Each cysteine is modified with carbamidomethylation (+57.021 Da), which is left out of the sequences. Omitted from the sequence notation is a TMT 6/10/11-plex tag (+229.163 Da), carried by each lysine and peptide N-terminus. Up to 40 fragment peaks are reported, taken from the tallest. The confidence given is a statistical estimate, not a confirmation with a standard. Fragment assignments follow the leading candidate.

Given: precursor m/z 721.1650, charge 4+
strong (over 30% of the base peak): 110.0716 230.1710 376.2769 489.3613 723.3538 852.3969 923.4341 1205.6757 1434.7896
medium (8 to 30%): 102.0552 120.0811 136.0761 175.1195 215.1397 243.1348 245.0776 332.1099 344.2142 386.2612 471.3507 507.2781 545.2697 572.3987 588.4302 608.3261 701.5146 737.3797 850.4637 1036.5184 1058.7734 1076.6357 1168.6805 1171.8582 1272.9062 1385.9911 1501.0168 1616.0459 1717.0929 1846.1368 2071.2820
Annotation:
- 376.2769: y1
- 489.3613: y2
- 588.4302: y3
- 701.5146: y4
- 1058.7734: y5
- 1171.8582: y6
- 1272.9062: y7
- 1385.9911: y8
- 1501.0168: y9
- 1616.0459: y10
- 1717.0929: y11
- 1846.1368: y12
- 344.2142: b1
- 507.2781: b2
- 608.3261: b3
- 723.3538: b4
- 852.3969: b5
- 923.4341: b6
- 1036.5184: b7
- 471.3507: y2-H2O
- 215.1397: LT internal
- 243.1348: IE internal
- 245.0776: DE internal
- 332.1099: TDD internal
- 572.3987: TIK internal
- 102.0552: immonium E
- 136.0761: immonium Y
- 230.1710: tag ion
Candidate sequences:
  NYTDEAIETDDLTIKLVIK [99%]
Elemental formula: C121[13C]12H220N25[15N]3O41
Precursor error: +0.2 ppm
Share of listed intensity explained: 79%
Bonds covered: 18 of 18
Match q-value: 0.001
Protein: Proteasome subunit alpha type-7 (PSMA7, O14818)
Residues: 175-193
Protein's organism: Homo sapiens

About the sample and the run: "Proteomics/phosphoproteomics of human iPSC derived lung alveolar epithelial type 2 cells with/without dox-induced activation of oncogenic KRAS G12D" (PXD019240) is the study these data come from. Taxonomy: Homo sapiens. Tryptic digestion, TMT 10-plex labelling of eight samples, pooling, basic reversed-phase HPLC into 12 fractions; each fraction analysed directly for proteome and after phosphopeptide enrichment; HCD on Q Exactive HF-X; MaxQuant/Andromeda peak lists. Sample details: strain: iPSC line with NKX2-1 GFP and SFTPC tdTomato reporters; material: iPSC-derived alveolar epithelial type 2 cells; genotype: doxycycline-inducible KRAS G12D in AAVS1; extract: whole proteome; tmt mix: doxycycline vs vehicle. Proteolysis: trypsin. Acquisition instrument: Q Exactive HF-X. Multiply charged fragments may be listed at their singly charged m/z, since the data were charge-deconvoluted.